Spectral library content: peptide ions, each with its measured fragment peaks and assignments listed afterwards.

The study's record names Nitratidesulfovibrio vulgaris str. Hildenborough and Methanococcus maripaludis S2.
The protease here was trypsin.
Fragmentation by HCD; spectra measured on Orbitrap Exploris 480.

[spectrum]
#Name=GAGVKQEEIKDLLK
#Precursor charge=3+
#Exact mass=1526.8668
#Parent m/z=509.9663
Peak m/z  Relative  label
129.103  999  y1-H2O
147.113  439  y1
101.071  329  a2
700.413  323  y12++
130.087  288  y1-NH3
578.306  285  b11++
622.369  274  y10++
129.067  198  b2
799.397  193  b8
501.271  185
616.406  174  y5
634.847  168  b12++
120.081  163
888.471  162
912.480  157  b9
467.278  155  y12+++
490.956  150  y13+++
832.461  140
760.442  122
498.289  117
504.291  115  precursor-NH3+++
159.092  114
833.439  112
365.249  111  y6++
488.312  111  y4
831.470  105
175.119  100
470.301  99  y4-H2O
729.493  98  y6
677.389  97
670.356  97  b7
257.162  96  internal KQ
136.076  93
373.282  91  y3
186.124  82
691.401  80
102.055  78  immonium E
1115.624  76
260.197  75  y2
620.850  74
186.088  70  b3
987.577  68  y8
444.739  67
110.072  67
671.344  65
357.213  64  internal IKD
201.123  59  internal DL-CO
549.805  56  y9-NH3++
130.067  55
487.272  54
558.321  54  y9++
613.864  52  y10-H2O++ isotope
671.896  51
500.771  51
613.358  50  y10-H2O++
643.343  46
229.119  46  internal DL
155.082  45
569.303  45  b11-H2O++
541.311  45  b6
594.290  45
844.462  45
628.331  44
1098.619  44
Estimated confidence: 99%

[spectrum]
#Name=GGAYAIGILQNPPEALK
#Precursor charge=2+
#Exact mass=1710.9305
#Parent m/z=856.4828
Peak m/z  Relative  label
654.386  999  y6
1179.679  810  y11
420.190  493  b5
1009.595  406
136.076  359  immonium Y
862.377  355
392.195  330  a5
768.431  310  y7
781.444  290
129.103  245  y1-H2O
899.526  227
1292.768  212  y12
257.126  177
1034.545  164
505.285  164  y9++
488.254  160
879.463  155  y8-NH3
896.490  150  y8
1062.586  150
708.893  146
199.145  133
321.158  128  a4
590.296  127  b7
1122.664  125  y10
1066.588  124
1416.778  124
703.382  119  b8
1033.548  118
349.153  116  b4
533.276  116  b6
1171.653  111
147.114  110  y1
120.081  105
175.120  104
375.167  100
284.198  99  internal IGI
1161.060  95
110.072  94
1363.799  91  y13
417.216  90
557.335  88  y5
186.088  88  b3
839.522  87
477.211  87
185.129  85  internal AI
1205.577  84
508.276  80  internal PPEAL
201.125  78
636.379  78  y6-H2O
562.301  76  a7
526.291  71
685.370  68  b8-H2O
235.109  67  internal AY
1262.592  65
758.428  64
370.208  62
260.198  61  y2
847.952  59
1162.650  59  y11-NH3
1081.471  58
331.235  57  y3
157.135  57  internal AI-CO
1130.605  57
212.104  56  internal NP
Estimated confidence: 99%